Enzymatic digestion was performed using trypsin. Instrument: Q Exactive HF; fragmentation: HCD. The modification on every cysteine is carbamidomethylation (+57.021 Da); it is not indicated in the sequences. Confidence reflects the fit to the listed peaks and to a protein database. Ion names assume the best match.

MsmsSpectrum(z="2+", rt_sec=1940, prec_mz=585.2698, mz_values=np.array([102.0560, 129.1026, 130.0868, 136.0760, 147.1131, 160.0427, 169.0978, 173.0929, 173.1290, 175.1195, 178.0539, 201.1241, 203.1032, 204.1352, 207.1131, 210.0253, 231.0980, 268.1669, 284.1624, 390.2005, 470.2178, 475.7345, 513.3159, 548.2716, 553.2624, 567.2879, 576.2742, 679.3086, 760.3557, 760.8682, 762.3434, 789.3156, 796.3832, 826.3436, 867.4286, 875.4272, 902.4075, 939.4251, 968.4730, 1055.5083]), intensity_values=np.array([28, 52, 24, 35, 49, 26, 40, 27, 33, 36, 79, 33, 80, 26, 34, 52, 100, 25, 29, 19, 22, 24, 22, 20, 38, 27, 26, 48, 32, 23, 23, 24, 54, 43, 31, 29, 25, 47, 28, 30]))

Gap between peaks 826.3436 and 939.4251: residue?
The step is 113.0815; leucine or isoleucine (L/I) has residue mass 113.0841 and matches it.

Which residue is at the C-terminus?
K (lysine).

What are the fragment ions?
147.1131 = y(1) +K | 548.2716 = y(5) | 679.3086 = y(6) +M | 826.3436 = y(7) +M(+15.99) | 939.4251 = y(8) +L | 470.2178 = y(8)++ | 231.0980 = b(2) +TE | 129.1026 = y(1)-H2O | 130.0868 = y(1)-NH3 | 762.3434 = y(7)-CH4SO | 875.4272 = y(8)-CH4SO | 203.1032 = a(2) | 553.2624 = precursor-CH4SO++ | 102.0560 = imm E

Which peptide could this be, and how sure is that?
TELM(+15.99)MNTGEK (90%)

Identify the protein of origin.
Putative aldouronate transport system substrate-binding protein (DFP98_115177, A0A3D9JN80, Cohnella phaseoli), residues 111 to 120; number of other genes with the same peptide: 1.

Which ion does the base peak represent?
The ion b(2) gives the peak at m/z 231.0980; it corresponds to the first 2 residues (TE), charge 1+.

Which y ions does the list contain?
y1, y5, y6, y7 and y8.